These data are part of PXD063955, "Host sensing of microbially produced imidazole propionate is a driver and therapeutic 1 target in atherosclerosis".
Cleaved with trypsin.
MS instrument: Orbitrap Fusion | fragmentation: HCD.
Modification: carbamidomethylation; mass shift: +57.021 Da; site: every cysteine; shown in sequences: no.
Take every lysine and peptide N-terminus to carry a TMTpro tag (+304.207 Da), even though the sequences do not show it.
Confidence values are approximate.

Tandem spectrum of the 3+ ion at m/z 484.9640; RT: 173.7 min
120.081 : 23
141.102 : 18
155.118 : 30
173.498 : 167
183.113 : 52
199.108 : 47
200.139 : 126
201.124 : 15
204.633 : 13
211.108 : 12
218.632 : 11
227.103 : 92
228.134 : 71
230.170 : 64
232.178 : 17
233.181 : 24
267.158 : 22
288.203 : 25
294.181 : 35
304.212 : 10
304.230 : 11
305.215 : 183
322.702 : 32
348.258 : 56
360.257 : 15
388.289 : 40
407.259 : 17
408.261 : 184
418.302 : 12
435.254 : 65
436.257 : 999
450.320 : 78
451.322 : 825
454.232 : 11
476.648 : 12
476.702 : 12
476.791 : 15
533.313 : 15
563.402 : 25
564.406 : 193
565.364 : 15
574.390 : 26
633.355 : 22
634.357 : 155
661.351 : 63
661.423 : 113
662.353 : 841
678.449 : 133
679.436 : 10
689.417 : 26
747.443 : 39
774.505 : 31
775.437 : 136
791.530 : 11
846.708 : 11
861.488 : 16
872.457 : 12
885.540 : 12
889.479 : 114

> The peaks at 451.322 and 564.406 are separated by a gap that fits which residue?
Here the gap is 113.084, a match for leucine or isoleucine (L/I) with its residue mass of 113.084.

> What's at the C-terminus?
Lysine (K).

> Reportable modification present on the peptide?
Nope.

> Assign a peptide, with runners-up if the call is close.
MPEINIK (98%)

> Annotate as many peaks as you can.
| m/z | ion |
|---|---|
| 199.11 | int. PE-CO |
| 200.14 | int. IN-CO |
| 227.10 | int. PE |
| 228.13 | int. IN |
| 305.22 | whole tag |
| 408.26 | a1 |
| 436.26 | b1 |
| 451.32 | y1 |
| 454.23 | int. PEIN |
| 533.31 | b2 |
| 564.41 | y2 |
| 634.36 | a3 |
| 661.42 | y3-NH3 |
| 662.35 | b3 |
| 678.45 | y3 |
| 747.44 | a4 |
| 774.51 | y4-NH3 |
| 775.44 | b4 |
| 791.53 | y4 |
| 861.49 | a5 |
| 872.46 | b5-NH3 |
| 889.48 | b5 |